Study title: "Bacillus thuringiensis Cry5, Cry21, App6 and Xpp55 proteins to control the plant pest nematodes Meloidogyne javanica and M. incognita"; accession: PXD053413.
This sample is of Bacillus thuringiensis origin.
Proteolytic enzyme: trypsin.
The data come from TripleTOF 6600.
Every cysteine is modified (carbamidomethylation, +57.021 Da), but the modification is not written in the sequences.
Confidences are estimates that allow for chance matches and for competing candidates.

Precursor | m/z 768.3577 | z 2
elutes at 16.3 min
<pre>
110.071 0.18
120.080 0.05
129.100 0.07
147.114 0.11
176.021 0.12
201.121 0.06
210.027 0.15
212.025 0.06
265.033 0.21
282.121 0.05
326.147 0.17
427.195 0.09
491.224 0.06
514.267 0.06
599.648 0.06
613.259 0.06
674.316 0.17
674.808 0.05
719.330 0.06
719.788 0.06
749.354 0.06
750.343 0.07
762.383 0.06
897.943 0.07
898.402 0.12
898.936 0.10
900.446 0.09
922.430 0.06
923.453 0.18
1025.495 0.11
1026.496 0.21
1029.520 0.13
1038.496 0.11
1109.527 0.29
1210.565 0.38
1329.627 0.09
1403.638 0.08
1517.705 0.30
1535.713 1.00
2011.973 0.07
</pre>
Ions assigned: 1535.713: precursor; 1210.565: y11; 1109.527: y10; 923.453: y8; 110.071: H immonium; 326.147: b3; 674.316: y12++; 1038.496: y9; 1329.627: y12-H2O; 427.195: b4; 613.259: b6; 762.383: y6-NH3
Leading candidate: STHTADGSLVDYNR (prob. 90%)
Modified residues: none | Monoisotopic mass: 1534.7012 Da | Share of listed intensity explained: 51% | From protein: Aspartyl/glutamyl-tRNA(Asn/Gln) amidotransferase subunit B (gatB, Q6HP80)